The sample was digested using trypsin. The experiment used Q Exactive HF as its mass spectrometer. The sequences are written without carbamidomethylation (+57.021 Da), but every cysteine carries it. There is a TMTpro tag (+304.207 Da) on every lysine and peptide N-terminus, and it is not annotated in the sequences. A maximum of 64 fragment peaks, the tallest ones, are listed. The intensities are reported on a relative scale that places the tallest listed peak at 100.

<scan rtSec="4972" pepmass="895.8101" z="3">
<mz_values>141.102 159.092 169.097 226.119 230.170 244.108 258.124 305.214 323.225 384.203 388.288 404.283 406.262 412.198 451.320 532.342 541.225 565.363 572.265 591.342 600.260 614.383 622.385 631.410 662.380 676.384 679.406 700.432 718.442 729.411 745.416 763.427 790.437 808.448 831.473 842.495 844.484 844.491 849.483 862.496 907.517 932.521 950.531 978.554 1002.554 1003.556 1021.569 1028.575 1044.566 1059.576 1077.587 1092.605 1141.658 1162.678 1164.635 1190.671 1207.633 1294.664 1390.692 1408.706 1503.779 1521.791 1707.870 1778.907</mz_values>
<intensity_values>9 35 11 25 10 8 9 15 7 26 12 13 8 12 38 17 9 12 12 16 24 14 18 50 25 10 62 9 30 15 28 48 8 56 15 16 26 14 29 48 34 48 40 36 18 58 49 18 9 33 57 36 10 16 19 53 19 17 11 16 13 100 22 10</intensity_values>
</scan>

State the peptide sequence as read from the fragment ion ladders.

The precursor m/z of 895.8101 at charge 3+ translates to a neutral mass of 2684.408 Da.

y ladder (C-terminus first), start = water + proton (19.018):
y1 451.320: +432.302 = K(+304.21)
y2 565.363: +114.043 = N
y3 622.385: +57.022 = G
y4 679.406: +57.021 = G
y5 808.448: +129.042 = E
y6 907.517: +99.069 = V
y7 978.554: +71.037 = A
y8 1164.635: +186.081 = W
Difference between MH+ and the last y ion: 1520.78 = a gap (residues unknown)

In the b series, reading runs from the N-terminus and begins at a proton (1.007):
b1 404.283: +403.276 = V with the terminal +304.21
b 532.342: +128.059 = a mass that would fit Q, or A + G
b 631.410: +99.068 = V
b 718.442: +87.032 = S
b 849.483: +131.041 = M
b 950.531: +101.048 = T
b 1021.569: +71.038 = A
b 1092.605: +71.036 = A
b 1207.633: +115.028 = D
b 1294.664: +87.031 = S
b 1408.706: +114.042 = N
b 1521.791: +113.085 = L/I
b 1707.870: +186.079 = W
b 1778.907: +71.037 = A

These steps get as far as V<gap 128.059>VSMTAADSNLWAVEGGNK, leaving the gaps open. I and L are not distinguished.

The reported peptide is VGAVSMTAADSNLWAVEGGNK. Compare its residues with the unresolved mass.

- GA: calculated 128.059, observed 128.059
Peptide mass: 2684.409 Da (calculated).

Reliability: very high, 99%
Matched peaks: [(159.092, "imm W"), (258.124, "int(WA)"), (305.214, "intact tag"), (404.283, "b(1)"), (451.320, "y(1)"), (532.342, "b(3)"), (565.363, "y(2)"), (622.385, "y(3)"), (631.410, "b(4)"), (662.380, "y(4)-NH3"), (679.406, "y(4)"), (700.432, "b(5)-H2O"), (718.442, "b(5)"), (790.437, "y(5)-H2O"), (808.448, "y(5)"), (831.473, "b(6)-H2O"), (849.483, "b(6)"), (907.517, "y(6)"), (932.521, "b(7)-H2O"), (950.531, "b(7)"), (978.554, "y(7)"), (1003.556, "b(8)-H2O"), (1021.569, "b(8)"), (1092.605, "b(9)"), (1164.635, "y(8)"), (1207.633, "b(10)"), (1294.664, "b(11)"), (1390.692, "b(12)-H2O"), (1408.706, "b(12)"), (1503.779, "b(13)-H2O"), (1521.791, "b(13)"), (1707.870, "b(14)"), (1778.907, "b(15)")]